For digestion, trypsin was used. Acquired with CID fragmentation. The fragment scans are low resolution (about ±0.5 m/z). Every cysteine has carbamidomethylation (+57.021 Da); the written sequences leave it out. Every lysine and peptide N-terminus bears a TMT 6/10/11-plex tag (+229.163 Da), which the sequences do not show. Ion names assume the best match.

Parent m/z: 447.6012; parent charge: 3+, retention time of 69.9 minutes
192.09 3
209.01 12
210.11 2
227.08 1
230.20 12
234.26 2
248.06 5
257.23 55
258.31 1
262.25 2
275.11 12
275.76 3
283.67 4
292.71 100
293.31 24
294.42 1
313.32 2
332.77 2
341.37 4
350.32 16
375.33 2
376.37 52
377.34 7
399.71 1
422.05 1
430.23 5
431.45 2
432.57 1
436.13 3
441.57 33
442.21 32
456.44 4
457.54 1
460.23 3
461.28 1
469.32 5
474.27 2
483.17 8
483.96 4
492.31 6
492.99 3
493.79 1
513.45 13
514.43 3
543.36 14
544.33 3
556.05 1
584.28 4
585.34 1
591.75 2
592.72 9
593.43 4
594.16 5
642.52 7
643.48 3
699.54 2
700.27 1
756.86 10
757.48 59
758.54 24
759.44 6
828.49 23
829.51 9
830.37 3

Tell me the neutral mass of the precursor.
Neutral mass = 3 × (m/z − 1.00728) = 1339.782 Da.

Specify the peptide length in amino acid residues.
A total of 8 residues.

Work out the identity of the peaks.
| m/z | ion |
|---|---|
| 257.23 | y2++ |
| 292.71 | y3++ |
| 350.32 | y4++ |
| 376.37 | y1 |
| 377.34 | y1 isotope |
| 430.23 | b2 |
| 441.57 | parent-H2O+++ |
| 456.44 | y6++ |
| 513.45 | y2 |
| 514.43 | y2 isotope |
| 543.36 | b3 |
| 544.33 | b3 isotope |
| 584.28 | y3 |
| 585.34 | y3 isotope |
| 642.52 | b4 |
| 643.48 | b4 isotope |
| 699.54 | y4 |
| 757.48 | b5 |
| 758.54 | b5 isotope |
| 828.49 | b6 |
| 829.51 | b6 isotope |

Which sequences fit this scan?
AELVDAHK
How sure: 0.99
Other possibilities: -

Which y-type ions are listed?
y1, y2, y3, y4 and y6.

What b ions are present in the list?
b2, b3, b4, b5 and b6.

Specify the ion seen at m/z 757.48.
The ion b5 gives the peak at m/z 757.48; it corresponds to the first 5 residues (AELVD), charge 1+.